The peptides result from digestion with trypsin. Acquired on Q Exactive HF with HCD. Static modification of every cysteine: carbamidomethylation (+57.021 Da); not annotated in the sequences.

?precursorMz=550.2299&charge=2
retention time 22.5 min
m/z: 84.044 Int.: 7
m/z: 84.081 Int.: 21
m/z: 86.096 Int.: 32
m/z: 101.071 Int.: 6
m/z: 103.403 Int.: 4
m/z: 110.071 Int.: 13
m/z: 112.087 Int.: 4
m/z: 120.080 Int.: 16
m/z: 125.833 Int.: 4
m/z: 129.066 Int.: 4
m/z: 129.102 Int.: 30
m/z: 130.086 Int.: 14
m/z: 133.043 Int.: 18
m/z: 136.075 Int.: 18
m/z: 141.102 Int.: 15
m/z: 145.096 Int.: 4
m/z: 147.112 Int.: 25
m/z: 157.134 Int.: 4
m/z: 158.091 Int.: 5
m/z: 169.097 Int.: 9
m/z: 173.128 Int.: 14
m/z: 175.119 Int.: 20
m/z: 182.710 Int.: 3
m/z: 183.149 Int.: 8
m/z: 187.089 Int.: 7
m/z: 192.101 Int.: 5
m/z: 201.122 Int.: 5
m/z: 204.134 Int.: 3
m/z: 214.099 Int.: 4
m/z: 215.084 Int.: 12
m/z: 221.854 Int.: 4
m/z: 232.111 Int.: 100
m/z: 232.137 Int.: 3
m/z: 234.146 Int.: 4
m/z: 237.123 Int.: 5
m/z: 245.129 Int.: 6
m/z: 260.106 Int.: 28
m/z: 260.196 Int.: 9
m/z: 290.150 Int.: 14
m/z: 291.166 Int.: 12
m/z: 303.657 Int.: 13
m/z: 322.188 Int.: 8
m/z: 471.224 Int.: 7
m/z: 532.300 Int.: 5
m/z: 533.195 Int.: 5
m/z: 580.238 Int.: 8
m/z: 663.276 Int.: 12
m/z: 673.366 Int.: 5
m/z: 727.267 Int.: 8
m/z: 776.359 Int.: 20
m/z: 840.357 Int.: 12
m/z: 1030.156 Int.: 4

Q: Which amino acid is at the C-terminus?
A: Residue: lysine (K).

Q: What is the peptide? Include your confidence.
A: CVIM(ox)CQ(deam)GSK, 99%

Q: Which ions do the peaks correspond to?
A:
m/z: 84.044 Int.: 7 unassigned
m/z: 84.081 Int.: 21 imm. K-NH3
m/z: 86.096 Int.: 32 imm. L/I
m/z: 101.071 Int.: 6 unassigned
m/z: 103.403 Int.: 4 unassigned
m/z: 110.071 Int.: 13 unassigned
m/z: 112.087 Int.: 4 unassigned
m/z: 120.080 Int.: 16 unassigned
m/z: 125.833 Int.: 4 unassigned
m/z: 129.066 Int.: 4 unassigned
m/z: 129.102 Int.: 30 y1-H2O
m/z: 130.086 Int.: 14 y1-NH3
m/z: 133.043 Int.: 18 a1
m/z: 136.075 Int.: 18 unassigned
m/z: 141.102 Int.: 15 unassigned
m/z: 145.096 Int.: 4 unassigned
m/z: 147.112 Int.: 25 y1
m/z: 157.134 Int.: 4 unassigned
m/z: 158.091 Int.: 5 unassigned
m/z: 169.097 Int.: 9 unassigned
m/z: 173.128 Int.: 14 unassigned
m/z: 175.119 Int.: 20 unassigned
m/z: 182.710 Int.: 3 unassigned
m/z: 183.149 Int.: 8 unassigned
m/z: 187.089 Int.: 7 unassigned
m/z: 192.101 Int.: 5 unassigned
m/z: 201.122 Int.: 5 unassigned
m/z: 204.134 Int.: 3 unassigned
m/z: 214.099 Int.: 4 unassigned
m/z: 215.084 Int.: 12 unassigned
m/z: 221.854 Int.: 4 unassigned
m/z: 232.111 Int.: 100 a2
m/z: 232.137 Int.: 3 unassigned
m/z: 234.146 Int.: 4 y2
m/z: 237.123 Int.: 5 unassigned
m/z: 245.129 Int.: 6 unassigned
m/z: 260.106 Int.: 28 b2
m/z: 260.196 Int.: 9 unassigned
m/z: 290.150 Int.: 14 unassigned
m/z: 291.166 Int.: 12 y3
m/z: 303.657 Int.: 13 unassigned
m/z: 322.188 Int.: 8 unassigned
m/z: 471.224 Int.: 7 unassigned
m/z: 532.300 Int.: 5 unassigned
m/z: 533.195 Int.: 5 unassigned
m/z: 580.238 Int.: 8 y5
m/z: 663.276 Int.: 12 y6-CH4SO
m/z: 673.366 Int.: 5 unassigned
m/z: 727.267 Int.: 8 y6
m/z: 776.359 Int.: 20 y7-CH4SO
m/z: 840.357 Int.: 12 y7
m/z: 1030.156 Int.: 4 unassigned

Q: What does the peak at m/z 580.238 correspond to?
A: The peak at m/z 580.238 belongs to y5, i.e. the last 5 residues (CQGSK), charge 1+.